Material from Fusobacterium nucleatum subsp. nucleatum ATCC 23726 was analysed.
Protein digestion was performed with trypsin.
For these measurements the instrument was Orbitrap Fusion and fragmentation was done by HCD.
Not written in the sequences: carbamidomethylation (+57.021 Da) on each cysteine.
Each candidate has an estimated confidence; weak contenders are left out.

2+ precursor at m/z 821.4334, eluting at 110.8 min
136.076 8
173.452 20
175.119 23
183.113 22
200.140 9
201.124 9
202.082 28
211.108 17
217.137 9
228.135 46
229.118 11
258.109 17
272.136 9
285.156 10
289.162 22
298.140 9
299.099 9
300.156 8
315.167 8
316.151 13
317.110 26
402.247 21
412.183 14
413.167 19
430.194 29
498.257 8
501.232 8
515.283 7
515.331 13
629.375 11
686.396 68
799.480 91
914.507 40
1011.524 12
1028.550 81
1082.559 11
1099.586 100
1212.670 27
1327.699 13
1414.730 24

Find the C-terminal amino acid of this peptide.
Arginine, written R.

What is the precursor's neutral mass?
Neutral mass = 2 × (m/z − 1.00728) = 1640.852 Da.

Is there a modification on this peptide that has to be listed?
No, nothing to report.

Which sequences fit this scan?
LNSDLANDLGNLLNR
Estimated confidence: 0.99
Other possibilities: n/a

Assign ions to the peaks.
{"y1": 175.12, "a2": 200.14, "int. DL-CO": 201.12, "int. NS": 202.08, "b2-NH3": 211.11, "b2": 228.14, "int. DL": 229.12, "y2-NH3": 272.14, "int. LGN": 285.16, "y2": 289.16, "b3-NH3": 298.14, "int. NSD-H2O": 299.10, "int. DLA": 300.16, "b3": 315.17, "int. SDL": 316.15, "int. NSD": 317.11, "y3": 402.25, "b4-H2O": 412.18, "b4-NH3": 413.17, "b4": 430.19, "y4": 515.33, "y5": 629.38, "y6": 686.40, "y7": 799.48, "y8": 914.51, "y9-NH3": 1011.52, "y9": 1028.55, "y10-NH3": 1082.56, "y10": 1099.59, "y11": 1212.67, "y12": 1327.70, "y13": 1414.73}